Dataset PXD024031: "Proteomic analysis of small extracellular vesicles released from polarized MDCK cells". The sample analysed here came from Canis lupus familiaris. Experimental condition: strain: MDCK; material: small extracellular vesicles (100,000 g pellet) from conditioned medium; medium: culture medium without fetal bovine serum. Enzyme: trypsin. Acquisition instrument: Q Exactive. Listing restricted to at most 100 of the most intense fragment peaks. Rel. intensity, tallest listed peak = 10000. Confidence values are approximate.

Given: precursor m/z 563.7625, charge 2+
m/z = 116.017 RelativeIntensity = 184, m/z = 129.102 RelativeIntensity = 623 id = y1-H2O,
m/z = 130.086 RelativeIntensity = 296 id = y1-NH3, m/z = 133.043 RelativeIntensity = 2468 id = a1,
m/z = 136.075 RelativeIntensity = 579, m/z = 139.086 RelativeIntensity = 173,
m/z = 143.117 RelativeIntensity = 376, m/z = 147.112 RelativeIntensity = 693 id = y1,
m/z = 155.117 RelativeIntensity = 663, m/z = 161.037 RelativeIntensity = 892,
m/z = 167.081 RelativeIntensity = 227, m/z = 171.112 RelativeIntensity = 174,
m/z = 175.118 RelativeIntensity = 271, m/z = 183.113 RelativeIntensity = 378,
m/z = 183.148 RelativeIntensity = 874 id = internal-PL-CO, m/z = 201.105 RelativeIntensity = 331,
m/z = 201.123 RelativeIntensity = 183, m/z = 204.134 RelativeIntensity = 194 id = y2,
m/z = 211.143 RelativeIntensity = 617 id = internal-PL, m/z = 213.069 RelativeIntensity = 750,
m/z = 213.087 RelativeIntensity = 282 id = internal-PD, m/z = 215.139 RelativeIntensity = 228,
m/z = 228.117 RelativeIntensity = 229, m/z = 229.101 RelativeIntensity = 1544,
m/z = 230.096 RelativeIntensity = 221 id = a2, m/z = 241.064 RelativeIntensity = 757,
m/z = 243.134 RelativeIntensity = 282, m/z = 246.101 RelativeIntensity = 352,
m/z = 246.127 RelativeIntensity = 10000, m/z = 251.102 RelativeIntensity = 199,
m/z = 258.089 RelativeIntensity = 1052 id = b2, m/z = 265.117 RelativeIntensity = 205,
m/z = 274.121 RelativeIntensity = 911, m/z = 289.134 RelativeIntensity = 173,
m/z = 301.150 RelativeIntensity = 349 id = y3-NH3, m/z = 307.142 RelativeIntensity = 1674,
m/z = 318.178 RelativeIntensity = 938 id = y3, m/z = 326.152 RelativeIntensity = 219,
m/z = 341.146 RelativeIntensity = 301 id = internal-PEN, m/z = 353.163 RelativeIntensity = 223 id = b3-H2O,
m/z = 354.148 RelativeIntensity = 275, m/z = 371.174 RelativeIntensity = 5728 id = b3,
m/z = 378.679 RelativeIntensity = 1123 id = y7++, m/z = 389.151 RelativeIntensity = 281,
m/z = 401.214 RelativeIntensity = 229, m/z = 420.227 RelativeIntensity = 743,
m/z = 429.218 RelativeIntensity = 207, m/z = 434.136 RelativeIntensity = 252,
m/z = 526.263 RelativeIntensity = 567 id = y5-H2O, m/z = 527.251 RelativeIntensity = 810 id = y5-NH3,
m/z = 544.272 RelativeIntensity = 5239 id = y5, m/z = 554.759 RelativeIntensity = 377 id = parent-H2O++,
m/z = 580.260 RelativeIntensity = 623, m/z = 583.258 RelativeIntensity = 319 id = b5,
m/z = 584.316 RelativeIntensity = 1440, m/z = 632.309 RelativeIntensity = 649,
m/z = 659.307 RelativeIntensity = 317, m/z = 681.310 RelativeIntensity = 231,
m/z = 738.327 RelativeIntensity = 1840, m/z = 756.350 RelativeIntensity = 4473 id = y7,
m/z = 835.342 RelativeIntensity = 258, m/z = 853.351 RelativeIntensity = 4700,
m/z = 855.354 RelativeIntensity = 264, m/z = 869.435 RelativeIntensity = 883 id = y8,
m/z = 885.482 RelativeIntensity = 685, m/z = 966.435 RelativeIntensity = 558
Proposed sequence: C[Carbamidomethyl]PLPDPENGK - 99%
PTMs: carbamidomethylation on C1 | Chemical formula: C47H75N13O17S | Calculated mass: 1125.5125 Da | Precursor mass error: -1.8 ppm | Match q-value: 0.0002